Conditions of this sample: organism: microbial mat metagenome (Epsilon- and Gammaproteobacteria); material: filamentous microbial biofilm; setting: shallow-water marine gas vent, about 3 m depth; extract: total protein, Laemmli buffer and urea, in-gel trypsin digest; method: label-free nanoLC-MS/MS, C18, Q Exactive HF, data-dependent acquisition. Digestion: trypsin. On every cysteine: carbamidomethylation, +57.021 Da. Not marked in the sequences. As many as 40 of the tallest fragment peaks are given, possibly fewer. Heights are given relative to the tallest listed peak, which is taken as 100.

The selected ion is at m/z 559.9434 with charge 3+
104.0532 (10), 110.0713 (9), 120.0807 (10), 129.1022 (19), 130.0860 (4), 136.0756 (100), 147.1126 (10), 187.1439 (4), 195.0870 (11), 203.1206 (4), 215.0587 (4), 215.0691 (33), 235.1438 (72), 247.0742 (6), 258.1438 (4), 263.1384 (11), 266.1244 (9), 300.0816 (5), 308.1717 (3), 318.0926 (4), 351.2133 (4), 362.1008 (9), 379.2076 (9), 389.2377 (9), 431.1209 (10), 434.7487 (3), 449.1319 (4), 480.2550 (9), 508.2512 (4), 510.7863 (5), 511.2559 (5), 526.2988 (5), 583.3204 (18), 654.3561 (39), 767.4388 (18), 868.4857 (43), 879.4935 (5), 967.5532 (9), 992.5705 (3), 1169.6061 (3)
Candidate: YVMDDSVTVAEHIAK
Confidence in the match: high, 90%
Chemical formula: C73H116N18O25S | Theoretical neutral mass: 1676.8080 Da | Mass error: +0.2 ppm | Cleavages seen: 6 of 14 | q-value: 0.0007 | Observed mass: 1676.808 Da
Ions assigned: 147.11 [y1], 767.44 [y7], 868.49 [y8], 434.75 [y8 2+], 967.55 [y9], 1169.61 [y11], 263.14 [b2], 129.10 [y1-H2O], 130.09 [y1-NH3], 235.14 [a2], 247.07 [internal MD], 300.08 [internal DDS-H2O], 318.09 [internal DDS], 362.10 [internal MDD], 449.13 [internal MDDS], 104.05 [immonium M], 110.07 [immonium H], 136.08 [immonium Y]